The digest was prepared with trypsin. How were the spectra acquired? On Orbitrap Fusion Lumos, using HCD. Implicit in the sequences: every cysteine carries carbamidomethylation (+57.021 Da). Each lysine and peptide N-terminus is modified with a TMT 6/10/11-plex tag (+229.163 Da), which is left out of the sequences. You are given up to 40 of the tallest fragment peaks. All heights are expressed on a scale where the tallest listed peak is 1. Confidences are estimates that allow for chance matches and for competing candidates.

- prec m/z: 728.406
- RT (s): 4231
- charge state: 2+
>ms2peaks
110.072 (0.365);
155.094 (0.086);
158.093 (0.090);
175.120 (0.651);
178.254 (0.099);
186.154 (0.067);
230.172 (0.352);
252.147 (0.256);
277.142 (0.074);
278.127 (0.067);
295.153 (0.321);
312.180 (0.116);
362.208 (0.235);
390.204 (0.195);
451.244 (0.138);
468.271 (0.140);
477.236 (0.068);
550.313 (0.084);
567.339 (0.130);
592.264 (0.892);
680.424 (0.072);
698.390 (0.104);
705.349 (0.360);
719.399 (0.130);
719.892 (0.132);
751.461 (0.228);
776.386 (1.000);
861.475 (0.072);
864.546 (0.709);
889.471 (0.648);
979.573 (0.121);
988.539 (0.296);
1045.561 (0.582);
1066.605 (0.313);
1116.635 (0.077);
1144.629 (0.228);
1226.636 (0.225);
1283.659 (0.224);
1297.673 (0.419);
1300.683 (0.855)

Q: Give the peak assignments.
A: 110.072 H immonium; 158.093 y1-NH3; 175.120 y1; 230.172 tag ion; 295.153 y2-NH3; 312.180 y2; 362.208 a1; 390.204 b1; 451.244 y4-NH3; 468.271 y4; 477.236 b2; 550.313 y5-NH3; 567.339 y5; 592.264 b3; 680.424 y6; 705.349 b4; 719.399 p-H2O^2; 719.892 p-NH3^2; 751.461 y7; 776.386 b5; 861.475 a6; 864.546 y8; 889.471 b6; 979.573 y9; 988.539 b7; 1045.561 b8; 1066.605 y10; 1116.635 a9; 1144.629 b9

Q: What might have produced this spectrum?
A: CSDIAIVGVHR
Probability correct: 99%

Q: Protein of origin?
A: Sulfite reductase, dissimilatory-type beta subunit (Dhaf_0253, B8G0Q2), residues 176 to 186.

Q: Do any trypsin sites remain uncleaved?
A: No missed sites.

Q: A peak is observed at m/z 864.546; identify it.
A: At m/z 864.546 the ion is y8, which denotes the last 8 residues (IAIVGVHR), charge 1+.